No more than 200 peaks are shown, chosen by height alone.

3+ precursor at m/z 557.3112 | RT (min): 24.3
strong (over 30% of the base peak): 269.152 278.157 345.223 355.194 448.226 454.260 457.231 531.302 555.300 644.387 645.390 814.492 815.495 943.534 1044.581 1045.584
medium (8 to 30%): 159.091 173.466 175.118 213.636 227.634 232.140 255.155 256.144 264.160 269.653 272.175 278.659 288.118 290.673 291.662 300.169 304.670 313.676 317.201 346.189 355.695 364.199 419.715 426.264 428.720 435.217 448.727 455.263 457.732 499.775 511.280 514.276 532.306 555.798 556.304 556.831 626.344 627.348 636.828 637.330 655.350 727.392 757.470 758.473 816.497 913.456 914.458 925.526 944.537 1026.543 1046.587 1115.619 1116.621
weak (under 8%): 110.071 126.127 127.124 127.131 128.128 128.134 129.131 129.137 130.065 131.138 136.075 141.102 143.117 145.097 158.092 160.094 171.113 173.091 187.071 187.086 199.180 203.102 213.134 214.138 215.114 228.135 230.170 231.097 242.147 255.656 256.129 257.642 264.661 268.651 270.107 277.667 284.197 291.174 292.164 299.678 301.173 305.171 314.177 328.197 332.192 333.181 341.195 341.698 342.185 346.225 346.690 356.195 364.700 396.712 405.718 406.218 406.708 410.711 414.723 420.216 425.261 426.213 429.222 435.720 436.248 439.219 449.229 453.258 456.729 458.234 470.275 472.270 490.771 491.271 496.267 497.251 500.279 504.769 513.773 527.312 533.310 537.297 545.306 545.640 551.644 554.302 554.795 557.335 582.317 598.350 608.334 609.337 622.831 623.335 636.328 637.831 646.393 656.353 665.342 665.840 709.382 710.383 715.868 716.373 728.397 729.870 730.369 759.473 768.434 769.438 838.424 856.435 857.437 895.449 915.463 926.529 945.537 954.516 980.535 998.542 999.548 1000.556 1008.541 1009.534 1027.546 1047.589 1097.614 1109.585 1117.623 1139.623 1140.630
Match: [TMT6plex]-SHTATEGLLWLGR (0.99)
Calculated mass: 1668.9150 Da
Mass error: -2.0 ppm
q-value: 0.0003
From protein: Putative glycolipid transporter protein (CTHT_0030870, G0S465)
Protein positions: 96-108
Neutral mass: 1668.912 Da
Order not fixed by the main ion series: none
Fragment assignments: [(175.118, "y1"), (232.140, "y2"), (345.223, "y3"), (531.302, "y4"), (644.387, "y5"), (757.470, "y6"), (814.492, "y7"), (943.534, "y8"), (472.270, "y8++"), (1044.581, "y9"), (1115.619, "y10"), (317.201, "b1"), (454.260, "b2"), (227.634, "b2++"), (278.157, "b3++"), (626.344, "b4"), (313.676, "b4++"), (727.392, "b5"), (364.199, "b5++"), (856.435, "b6"), (428.720, "b6++"), (913.456, "b7"), (457.231, "b7++"), (1026.543, "b8"), (513.773, "b8++"), (1139.623, "b9"), (158.092, "y1-NH3"), (215.114, "y2-NH3"), (328.197, "y3-NH3"), (514.276, "y4-NH3"), (257.642, "y4-NH3++"), (925.526, "y8-H2O"), (1097.614, "y10-H2O"), (436.248, "b2-H2O"), (537.297, "b3-H2O"), (269.152, "b3-H2O++"), (608.334, "b4-H2O"), (304.670, "b4-H2O++"), (709.382, "b5-H2O"), (355.194, "b5-H2O++"), (838.424, "b6-H2O"), (419.715, "b6-H2O++"), (895.449, "b7-H2O"), (448.226, "b7-H2O++"), (504.769, "b8-H2O++"), (426.264, "a2"), (527.312, "a3"), (598.350, "a4"), (998.542, "a8"), (143.117, "int GL-CO"), (145.097, "int TA-CO"), (171.113, "int GL"), (173.091, "int TA"), (187.071, "int EG"), (203.102, "int TE-CO"), (231.097, "int TE"), (270.107, "int TEG-H2O"), (272.175, "int LW-CO"), (284.197, "int GLL"), (288.118, "int TEG"), (300.169, "int LW"), (470.275, "int GLLW"), (110.071, "H immonium"), (159.091, "W immonium"), (230.170, "whole tag"), (126.127, "tag reporter"), (127.124, "tag reporter"), (127.131, "tag reporter"), (128.128, "tag reporter"), (128.134, "tag reporter"), (129.131, "tag reporter"), (129.137, "tag reporter"), (131.138, "tag reporter"), (160.094, "W immonium 13C"), (228.135, "b2++ 13C"), (269.653, "b3-H2O++ 13C"), (278.659, "b3++ 13C"), (301.173, "int LW 13C"), (305.171, "b4-H2O++ 13C"), (314.177, "b4++ 13C"), (346.225, "y3 13C"), (355.695, "b5-H2O++ 13C"), (356.195, "b5-H2O++ 13C2"), (364.700, "b5++ 13C"), (420.216, "b6-H2O++ 13C"), (429.222, "b6++ 13C"), (448.727, "b7-H2O++ 13C"), (449.229, "b7-H2O++ 13C2"), (455.263, "b2 13C"), (457.732, "b7++ 13C"), (458.234, "b7++ 13C2"), (532.306, "y4 13C"), (533.310, "y4 13C2"), (609.337, "b4-H2O 13C"), (627.348, "b4 13C"), (645.390, "y5 13C"), (646.393, "y5 13C2"), (710.383, "b5-H2O 13C"), (728.397, "b5 13C"), (758.473, "y6 13C"), (759.473, "y6 13C2"), (815.495, "y7 13C"), (816.497, "y7 13C2"), (857.437, "b6 13C"), (914.458, "b7 13C"), (915.463, "b7 13C2"), (926.529, "y8-H2O 13C"), (944.537, "y8 13C"), (945.537, "y8 13C2"), (999.548, "a8 13C"), (1027.546, "b8 13C"), (1045.584, "y9 13C"), (1046.587, "y9 13C2"), (1047.589, "y9 13C3"), (1116.621, "y10 13C"), (1117.623, "y10 13C2"), (1140.630, "b9 13C")]
Likely co-fragmented peptide: [TMT6plex]-K[TMT6plex]DEYDYWLTEHLR/4 at m/z 557.29, with y3 425.261, y4 554.302, y5 655.350, y6 768.434, y7 954.516, b5 1109.585

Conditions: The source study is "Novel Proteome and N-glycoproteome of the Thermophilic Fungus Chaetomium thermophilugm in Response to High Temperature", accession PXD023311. Derived from Thermochaetoides thermophila. Sample details: strain: CGMCC 3.17990; material: mycelium; medium: CCM medium; time: 3 days growth; temperature: 30, 50 and 55 °C mixed in one TMT set; fraction: 17. The digestion used trypsin. Instrument used: Q Exactive Plus. Fragmentation used: HCD.